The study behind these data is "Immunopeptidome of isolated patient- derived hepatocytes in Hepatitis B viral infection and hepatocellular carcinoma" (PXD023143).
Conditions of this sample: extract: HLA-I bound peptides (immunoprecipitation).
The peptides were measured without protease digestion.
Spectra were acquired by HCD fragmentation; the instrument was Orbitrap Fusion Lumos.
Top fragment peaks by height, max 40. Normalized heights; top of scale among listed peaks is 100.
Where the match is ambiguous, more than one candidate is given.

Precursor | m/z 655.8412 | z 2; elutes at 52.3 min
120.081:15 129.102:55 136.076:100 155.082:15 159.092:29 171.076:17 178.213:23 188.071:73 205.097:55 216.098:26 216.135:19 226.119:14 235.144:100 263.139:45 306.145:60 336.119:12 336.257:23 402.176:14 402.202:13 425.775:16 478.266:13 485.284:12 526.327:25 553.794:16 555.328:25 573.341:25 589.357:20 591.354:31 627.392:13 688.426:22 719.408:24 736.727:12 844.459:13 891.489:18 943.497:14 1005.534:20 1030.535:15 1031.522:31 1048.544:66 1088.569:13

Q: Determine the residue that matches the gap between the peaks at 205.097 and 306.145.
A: The distance between the peaks is 101.048, which fits the residue mass of threonine (T), 101.048.

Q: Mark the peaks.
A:
y1	205.097
y2	306.145
y9	1048.544
b2	263.139
b4	478.266
b5	591.354
b6	719.408
b8	891.489
b9	1005.534
b10 2+	553.794
y3-H2O	402.176
y8-H2O	943.497
y9-H2O	1030.535
y9-NH3	1031.522
b5-H2O	573.341
b10-H2O	1088.569
a2	235.144
int(TN)	216.098
int(SK)	216.135
imm(Y)	136.076
imm(W)	159.092

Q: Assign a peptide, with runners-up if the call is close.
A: VYSKIQATNTW (prob. 0.99)

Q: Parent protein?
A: Scavenger receptor cysteine-rich type 1 protein M130 (CD163, Q86VB7), residues 426 to 436.

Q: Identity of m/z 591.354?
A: Ion b5 is the peak at m/z 591.354: the first 5 residues (VYSKI), charge 1+.